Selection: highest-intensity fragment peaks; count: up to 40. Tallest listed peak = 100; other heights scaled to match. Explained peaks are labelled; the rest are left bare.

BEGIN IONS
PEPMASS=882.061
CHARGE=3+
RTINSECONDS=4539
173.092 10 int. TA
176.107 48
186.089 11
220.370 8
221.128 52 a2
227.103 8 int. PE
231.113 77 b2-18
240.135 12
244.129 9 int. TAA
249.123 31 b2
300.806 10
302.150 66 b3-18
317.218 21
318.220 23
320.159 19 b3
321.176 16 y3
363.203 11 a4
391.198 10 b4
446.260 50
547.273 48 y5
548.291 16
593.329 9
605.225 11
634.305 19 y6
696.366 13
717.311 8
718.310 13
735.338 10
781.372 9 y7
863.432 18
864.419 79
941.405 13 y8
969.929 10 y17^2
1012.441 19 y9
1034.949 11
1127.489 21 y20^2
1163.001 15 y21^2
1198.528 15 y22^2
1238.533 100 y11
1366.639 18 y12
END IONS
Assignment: FTAAGEEC(cam)GNIQKPEAC(cam)FSPESSK
How sure: 0.99
Modified residues: carbamidomethylation on C8 and carbamidomethylation on C17 | Monoisotopic mass: 2643.1581 Da | Share of listed intensity explained: 62% | Cleavages seen: 12 of 23 | Organism: Rattus norvegicus | Measured neutral mass: 2643.161 Da

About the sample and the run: The sample material stems from Rattus norvegicus. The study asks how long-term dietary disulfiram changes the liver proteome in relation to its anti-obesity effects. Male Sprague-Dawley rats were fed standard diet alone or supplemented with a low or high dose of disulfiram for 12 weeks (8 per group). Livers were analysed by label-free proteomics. The sample: strain: Sprague-Dawley; material: liver; treatment: disulfiram; dose: 100 mg/kg body weight; medium: standard diet; time: 12 weeks. Digestion of the proteins employed trypsin. Mass spectrometer Q Exactive, fragmentation HCD.